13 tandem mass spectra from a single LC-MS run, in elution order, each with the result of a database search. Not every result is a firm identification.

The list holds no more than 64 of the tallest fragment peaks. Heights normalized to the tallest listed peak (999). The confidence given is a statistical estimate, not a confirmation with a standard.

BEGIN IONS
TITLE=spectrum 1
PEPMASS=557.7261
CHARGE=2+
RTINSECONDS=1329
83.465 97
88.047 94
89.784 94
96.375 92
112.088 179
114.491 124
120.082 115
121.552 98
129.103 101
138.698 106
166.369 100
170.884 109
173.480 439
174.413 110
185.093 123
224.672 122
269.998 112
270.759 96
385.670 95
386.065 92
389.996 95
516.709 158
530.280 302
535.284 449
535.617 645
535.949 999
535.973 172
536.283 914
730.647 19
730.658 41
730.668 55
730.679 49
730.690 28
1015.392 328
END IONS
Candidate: unidentified

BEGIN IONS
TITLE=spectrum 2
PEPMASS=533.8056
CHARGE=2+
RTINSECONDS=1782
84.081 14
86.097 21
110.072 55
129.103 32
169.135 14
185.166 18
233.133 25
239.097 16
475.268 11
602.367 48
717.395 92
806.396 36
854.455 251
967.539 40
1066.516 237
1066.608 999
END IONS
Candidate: VLHDGRTVAV (98%)
Annotation: 602.367 y6; 717.395 y7; 854.455 y8; 967.539 y9; 475.268 b9++; 185.166 a2; 1066.608 precursor; 86.097 imm(L/I); 110.072 imm(H)

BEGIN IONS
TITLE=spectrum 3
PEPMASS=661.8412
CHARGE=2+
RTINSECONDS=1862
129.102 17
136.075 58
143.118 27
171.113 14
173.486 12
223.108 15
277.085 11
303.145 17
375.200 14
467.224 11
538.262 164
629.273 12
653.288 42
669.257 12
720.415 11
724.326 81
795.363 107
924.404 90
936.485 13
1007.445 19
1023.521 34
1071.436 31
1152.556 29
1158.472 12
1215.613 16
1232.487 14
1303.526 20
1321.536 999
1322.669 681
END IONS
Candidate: GLESSEARQKFA (90%)
Annotation: 720.415 y6; 936.485 y8; 1023.521 y9; 1152.556 y10; 171.113 b2; 1215.613 b11-H2O; 143.118 a2; 1322.669 precursor
Probable second peptide in the scan: YSM[Oxidation]EAADYREA (2+, m/z 661.27): 375.200 y3; 538.262 y4; 653.288 y5; 669.257 b6; 724.326 y6; 795.363 y7; 924.404 y8; 1071.436 y9; 1158.472 y10; 1232.487 b10

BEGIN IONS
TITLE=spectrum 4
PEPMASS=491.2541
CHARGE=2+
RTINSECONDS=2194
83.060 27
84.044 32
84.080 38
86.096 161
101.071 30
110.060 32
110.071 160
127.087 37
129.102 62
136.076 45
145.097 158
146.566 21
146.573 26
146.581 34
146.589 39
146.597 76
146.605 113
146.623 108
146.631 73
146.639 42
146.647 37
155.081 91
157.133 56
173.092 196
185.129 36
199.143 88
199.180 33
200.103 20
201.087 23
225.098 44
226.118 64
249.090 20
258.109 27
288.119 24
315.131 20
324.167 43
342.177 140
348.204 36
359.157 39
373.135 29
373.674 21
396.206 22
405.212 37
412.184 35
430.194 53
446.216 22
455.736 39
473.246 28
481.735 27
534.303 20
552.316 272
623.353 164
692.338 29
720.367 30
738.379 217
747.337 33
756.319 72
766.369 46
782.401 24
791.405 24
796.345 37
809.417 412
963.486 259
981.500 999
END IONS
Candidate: ATADAPLHSV (98%)
Annotation: 342.177 y3; 552.316 y5; 623.353 y6; 738.379 y7; 809.417 y8; 405.212 y8++; 455.736 y9++; 173.092 b2; 359.157 b4; 430.194 b5; 324.167 y3-H2O; 534.303 y5-H2O; 720.367 y7-H2O; 791.405 y8-H2O; 396.206 y8-H2O++; 155.081 b2-H2O; 226.118 b3-H2O; 412.184 b5-H2O; 145.097 a2; 981.500 precursor; 225.098 int. HS; 258.109 int. ADA; 288.119 int. TAD; 348.204 int. PLH; 86.096 imm(L/I); 110.071 imm(H)

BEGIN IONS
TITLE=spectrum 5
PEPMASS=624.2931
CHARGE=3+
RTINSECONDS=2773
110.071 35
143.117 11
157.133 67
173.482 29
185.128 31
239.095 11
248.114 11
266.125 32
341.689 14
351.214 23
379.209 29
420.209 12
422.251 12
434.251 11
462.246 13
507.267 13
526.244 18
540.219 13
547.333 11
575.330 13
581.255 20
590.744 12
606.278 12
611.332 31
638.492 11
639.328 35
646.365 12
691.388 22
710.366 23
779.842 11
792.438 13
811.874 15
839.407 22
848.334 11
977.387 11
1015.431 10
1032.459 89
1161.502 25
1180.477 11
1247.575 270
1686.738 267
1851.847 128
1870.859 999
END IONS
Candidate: no peptide assigned

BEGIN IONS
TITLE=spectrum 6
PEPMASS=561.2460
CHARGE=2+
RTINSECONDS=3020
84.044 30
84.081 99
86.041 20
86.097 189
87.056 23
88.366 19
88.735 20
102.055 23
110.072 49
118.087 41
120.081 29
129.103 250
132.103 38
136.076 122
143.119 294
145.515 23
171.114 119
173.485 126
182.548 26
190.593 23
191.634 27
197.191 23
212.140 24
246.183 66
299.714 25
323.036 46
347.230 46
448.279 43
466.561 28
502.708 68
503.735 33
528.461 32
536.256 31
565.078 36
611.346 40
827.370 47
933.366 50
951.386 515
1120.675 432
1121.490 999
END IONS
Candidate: unidentified

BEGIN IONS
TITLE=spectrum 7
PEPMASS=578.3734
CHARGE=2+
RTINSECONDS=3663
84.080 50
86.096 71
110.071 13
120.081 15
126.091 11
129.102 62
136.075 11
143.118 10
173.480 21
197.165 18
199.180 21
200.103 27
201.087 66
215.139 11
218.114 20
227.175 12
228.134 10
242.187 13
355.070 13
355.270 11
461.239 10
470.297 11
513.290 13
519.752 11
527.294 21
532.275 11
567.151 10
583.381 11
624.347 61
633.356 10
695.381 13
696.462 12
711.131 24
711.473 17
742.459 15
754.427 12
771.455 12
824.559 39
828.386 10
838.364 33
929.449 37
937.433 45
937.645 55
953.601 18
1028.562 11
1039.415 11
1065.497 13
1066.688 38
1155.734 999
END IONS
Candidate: KIIKEVLLEA (90%)
Annotation: 242.187 b2; 355.270 b3; 711.473 b6; 824.559 b7; 937.645 b8; 1066.688 b9; 201.087 y2-H2O; 1155.734 precursor; 84.080 imm(K-NH3); 86.096 imm(L/I)

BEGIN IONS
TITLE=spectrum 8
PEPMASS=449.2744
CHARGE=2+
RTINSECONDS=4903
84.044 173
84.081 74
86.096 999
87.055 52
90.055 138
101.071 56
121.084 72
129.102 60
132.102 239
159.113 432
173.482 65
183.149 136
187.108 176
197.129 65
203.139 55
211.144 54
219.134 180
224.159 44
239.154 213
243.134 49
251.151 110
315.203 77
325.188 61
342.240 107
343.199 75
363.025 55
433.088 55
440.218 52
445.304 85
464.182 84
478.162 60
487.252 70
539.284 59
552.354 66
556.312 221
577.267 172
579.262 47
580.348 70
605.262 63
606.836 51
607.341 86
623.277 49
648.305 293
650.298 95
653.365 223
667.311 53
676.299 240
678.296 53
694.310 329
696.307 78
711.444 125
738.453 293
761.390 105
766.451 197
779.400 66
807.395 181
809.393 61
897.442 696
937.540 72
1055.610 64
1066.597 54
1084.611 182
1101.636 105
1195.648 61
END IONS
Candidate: SVGVVNPIL (85%); alternatively something unlisted (15%)
Annotation: 132.102 y1; 342.240 y3; 711.444 y7; 187.108 b2; 343.199 b4; 556.312 b6; 653.365 b7; 766.451 b8; 325.188 b4-H2O; 539.284 b6-NH3; 159.113 a2; 315.203 a4; 738.453 a8; 86.096 imm(L/I); 87.055 imm(N)

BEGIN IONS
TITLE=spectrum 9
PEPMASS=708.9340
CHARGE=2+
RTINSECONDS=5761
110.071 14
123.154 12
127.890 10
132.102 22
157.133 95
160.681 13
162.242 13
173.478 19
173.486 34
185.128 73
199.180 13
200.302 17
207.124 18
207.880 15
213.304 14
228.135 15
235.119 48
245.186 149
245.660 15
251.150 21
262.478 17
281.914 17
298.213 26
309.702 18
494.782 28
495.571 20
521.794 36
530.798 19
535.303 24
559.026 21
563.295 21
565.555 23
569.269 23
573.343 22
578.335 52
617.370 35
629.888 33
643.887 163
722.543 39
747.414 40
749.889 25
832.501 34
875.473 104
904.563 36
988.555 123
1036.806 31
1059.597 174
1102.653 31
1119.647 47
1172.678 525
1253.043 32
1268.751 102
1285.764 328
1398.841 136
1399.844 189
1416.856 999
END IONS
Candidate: ALLNTPHIQALLL (98%)
Annotation: 132.102 y1; 245.186 y2; 904.563 y8; 1119.647 y10; 185.128 b2; 298.213 b3; 747.414 b7; 988.555 b9; 494.782 b9++; 1059.597 b10; 1172.678 b11; 1285.764 b12; 578.335 b11-NH3++; 157.133 a2; 1416.856 precursor; 207.124 int. PH-CO; 228.135 int. LN; 235.119 int. PH; 251.150 int. HI; 110.071 imm(H)

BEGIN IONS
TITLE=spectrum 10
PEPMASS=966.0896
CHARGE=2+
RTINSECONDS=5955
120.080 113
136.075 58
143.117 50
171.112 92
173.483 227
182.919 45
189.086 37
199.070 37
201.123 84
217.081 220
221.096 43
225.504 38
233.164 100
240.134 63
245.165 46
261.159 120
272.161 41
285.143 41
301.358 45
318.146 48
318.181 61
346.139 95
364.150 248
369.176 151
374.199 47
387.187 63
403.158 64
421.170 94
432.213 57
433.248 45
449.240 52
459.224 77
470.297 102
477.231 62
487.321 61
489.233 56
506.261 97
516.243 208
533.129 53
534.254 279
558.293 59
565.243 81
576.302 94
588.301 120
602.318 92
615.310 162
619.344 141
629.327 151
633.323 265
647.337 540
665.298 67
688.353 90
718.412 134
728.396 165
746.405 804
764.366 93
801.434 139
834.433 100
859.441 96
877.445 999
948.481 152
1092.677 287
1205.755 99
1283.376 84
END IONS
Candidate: no reliable match

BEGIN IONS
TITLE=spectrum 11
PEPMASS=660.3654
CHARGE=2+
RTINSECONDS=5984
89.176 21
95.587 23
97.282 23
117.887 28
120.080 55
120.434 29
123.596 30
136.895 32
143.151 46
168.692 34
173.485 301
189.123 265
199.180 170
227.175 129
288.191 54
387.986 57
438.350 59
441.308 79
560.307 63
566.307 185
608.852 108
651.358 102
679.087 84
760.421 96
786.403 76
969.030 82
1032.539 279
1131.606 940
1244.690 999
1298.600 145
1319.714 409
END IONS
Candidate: unassigned

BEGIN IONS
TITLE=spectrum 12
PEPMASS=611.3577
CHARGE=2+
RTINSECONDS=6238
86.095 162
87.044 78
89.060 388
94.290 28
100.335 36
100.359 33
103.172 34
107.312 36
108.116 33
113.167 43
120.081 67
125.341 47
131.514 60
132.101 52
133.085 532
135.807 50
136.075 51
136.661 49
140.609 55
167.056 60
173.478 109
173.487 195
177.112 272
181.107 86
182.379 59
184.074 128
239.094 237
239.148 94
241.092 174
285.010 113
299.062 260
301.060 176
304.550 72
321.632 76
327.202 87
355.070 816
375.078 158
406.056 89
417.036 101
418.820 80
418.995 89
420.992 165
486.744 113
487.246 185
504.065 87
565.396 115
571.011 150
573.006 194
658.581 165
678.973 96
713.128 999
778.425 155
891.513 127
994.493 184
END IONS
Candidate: unassigned

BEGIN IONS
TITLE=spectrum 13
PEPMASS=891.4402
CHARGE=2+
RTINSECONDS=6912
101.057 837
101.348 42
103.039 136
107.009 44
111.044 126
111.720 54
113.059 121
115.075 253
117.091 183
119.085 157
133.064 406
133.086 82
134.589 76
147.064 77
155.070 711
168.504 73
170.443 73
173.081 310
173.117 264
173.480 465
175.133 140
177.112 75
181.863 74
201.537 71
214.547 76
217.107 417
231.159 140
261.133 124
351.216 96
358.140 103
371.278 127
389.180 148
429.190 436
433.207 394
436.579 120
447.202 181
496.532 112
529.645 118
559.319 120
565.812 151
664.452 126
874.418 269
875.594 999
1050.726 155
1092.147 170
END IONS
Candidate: none found

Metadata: Organism(s): Homo sapiens. The study characterises the HLA class I immunopeptidome of an Ewing sarcoma cell line expressing HLA-A*02:01 to find presented epitopes of the tumour-associated antigen LOXHD1. Cells were analysed before and after interferon gamma exposure, and the eluted peptides were fractionated into pools before LC-MS. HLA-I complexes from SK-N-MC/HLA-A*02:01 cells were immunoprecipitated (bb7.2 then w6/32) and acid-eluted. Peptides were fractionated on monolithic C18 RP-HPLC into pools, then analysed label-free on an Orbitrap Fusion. Recorded for this sample: run type: fraction series; strain: SK-N-MC expressing HLA-A*02:01; material: cells; health: Ewing sarcoma; treatment: untreated; extract: HLA class I peptides (bb7.2 immunoprecipitation); fraction: 3. Digestion enzyme: none used. The instrument used was Orbitrap Fusion.